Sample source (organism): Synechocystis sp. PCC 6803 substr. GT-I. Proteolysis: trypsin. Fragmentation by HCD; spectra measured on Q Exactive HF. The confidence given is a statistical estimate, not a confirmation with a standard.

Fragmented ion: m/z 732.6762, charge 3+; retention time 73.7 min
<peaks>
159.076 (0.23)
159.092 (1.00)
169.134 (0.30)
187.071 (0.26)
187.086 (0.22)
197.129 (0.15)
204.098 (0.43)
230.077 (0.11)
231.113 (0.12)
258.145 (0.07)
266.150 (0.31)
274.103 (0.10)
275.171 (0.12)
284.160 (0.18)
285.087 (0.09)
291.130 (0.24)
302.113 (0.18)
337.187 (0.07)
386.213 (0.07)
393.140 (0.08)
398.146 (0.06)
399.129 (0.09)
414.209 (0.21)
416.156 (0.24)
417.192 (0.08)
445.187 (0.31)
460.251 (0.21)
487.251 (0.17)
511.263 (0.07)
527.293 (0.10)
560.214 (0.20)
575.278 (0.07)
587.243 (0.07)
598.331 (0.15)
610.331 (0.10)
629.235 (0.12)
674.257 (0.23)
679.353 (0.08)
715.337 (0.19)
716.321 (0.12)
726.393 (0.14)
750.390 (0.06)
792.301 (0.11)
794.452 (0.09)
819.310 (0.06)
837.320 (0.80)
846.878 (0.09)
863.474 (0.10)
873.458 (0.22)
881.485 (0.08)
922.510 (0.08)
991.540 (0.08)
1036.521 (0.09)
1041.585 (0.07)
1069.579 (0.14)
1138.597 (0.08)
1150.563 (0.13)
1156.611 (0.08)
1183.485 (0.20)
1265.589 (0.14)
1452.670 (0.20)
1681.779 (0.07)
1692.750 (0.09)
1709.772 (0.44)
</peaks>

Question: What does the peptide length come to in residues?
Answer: Residues: 18.

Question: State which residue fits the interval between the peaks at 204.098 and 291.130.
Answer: The gap equals 87.032 and corresponds to serine (S), which has a residue mass of 87.032.

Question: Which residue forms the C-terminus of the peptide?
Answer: Asparagine, written N.

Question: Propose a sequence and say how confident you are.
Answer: [Gln->pyro-Glu]-QFWDNYFQALRQEPVSAN
Confidence: 99%

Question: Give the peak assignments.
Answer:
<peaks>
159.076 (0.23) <int SA>
159.092 (1.00) <immonium W>
169.134 (0.30) <int PV-CO>
187.071 (0.26) <y2-NH3>
187.086 (0.22) <unassigned>
197.129 (0.15) <int PV>
204.098 (0.43) <y2>
230.077 (0.11) <int DN>
231.113 (0.12) <a2>
258.145 (0.07) <int VSA>
266.150 (0.31) <int PVS-H2O>
274.103 (0.10) <y3-NH3>
275.171 (0.12) <unassigned>
284.160 (0.18) <int PVS>
285.087 (0.09) <unassigned>
291.130 (0.24) <y3>
302.113 (0.18) <int WD>
337.187 (0.07) <unassigned>
386.213 (0.07) <unassigned>
393.140 (0.08) <int DNY>
398.146 (0.06) <unassigned>
399.129 (0.09) <unassigned>
414.209 (0.21) <int RQE>
416.156 (0.24) <int WDN>
417.192 (0.08) <a3>
445.187 (0.31) <b3>
460.251 (0.21) <unassigned>
487.251 (0.17) <y5>
511.263 (0.07) <int RQEP>
527.293 (0.10) <int LRQE>
560.214 (0.20) <b4>
575.278 (0.07) <unassigned>
587.243 (0.07) <unassigned>
598.331 (0.15) <unassigned>
610.331 (0.10) <unassigned>
629.235 (0.12) <unassigned>
674.257 (0.23) <b5>
679.353 (0.08) <unassigned>
715.337 (0.19) <unassigned>
716.321 (0.12) <unassigned>
726.393 (0.14) <unassigned>
750.390 (0.06) <unassigned>
792.301 (0.11) <unassigned>
794.452 (0.09) <unassigned>
819.310 (0.06) <b6-H2O>
837.320 (0.80) <b6>
846.878 (0.09) <b13-NH3++>
863.474 (0.10) <unassigned>
873.458 (0.22) <unassigned>
881.485 (0.08) <unassigned>
922.510 (0.08) <unassigned>
991.540 (0.08) <unassigned>
1036.521 (0.09) <unassigned>
1041.585 (0.07) <unassigned>
1069.579 (0.14) <unassigned>
1138.597 (0.08) <unassigned>
1150.563 (0.13) <unassigned>
1156.611 (0.08) <unassigned>
1183.485 (0.20) <b9>
1265.589 (0.14) <unassigned>
1452.670 (0.20) <b11>
1681.779 (0.07) <a13>
1692.750 (0.09) <b13-NH3>
1709.772 (0.44) <b13>
</peaks>

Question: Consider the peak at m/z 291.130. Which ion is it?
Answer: The ion at m/z 291.130 is y3, corresponding to the last 3 residues (SAN), charge 1+.

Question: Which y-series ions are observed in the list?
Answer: y2, y3 and y5.

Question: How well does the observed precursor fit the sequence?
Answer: Error in ppm: -0.2 (calculated m/z 732.6763).